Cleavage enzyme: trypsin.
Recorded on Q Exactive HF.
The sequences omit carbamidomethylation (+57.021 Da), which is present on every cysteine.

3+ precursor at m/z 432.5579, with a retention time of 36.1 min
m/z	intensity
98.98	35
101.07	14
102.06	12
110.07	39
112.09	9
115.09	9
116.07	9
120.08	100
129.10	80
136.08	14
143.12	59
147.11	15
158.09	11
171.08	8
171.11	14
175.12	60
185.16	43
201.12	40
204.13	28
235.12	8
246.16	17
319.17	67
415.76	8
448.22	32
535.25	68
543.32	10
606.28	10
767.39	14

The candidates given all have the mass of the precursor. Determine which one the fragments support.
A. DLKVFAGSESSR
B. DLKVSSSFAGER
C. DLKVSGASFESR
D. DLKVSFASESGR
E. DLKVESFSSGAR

D
Looking at matched b and y ions, we get 1 for A, 2 for B, 2 for C, 6 for D and 2 for E.

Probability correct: 0.99
Marked peaks: 102.06 = immonium E; 112.09 = immonium R-NH3; 120.08 = immonium F; 158.09 = y1-NH3; 175.12 = y1; 201.12 = a2; 319.17 = y3; 448.22 = y4; 535.25 = y5; 543.32 = b5; 606.28 = y6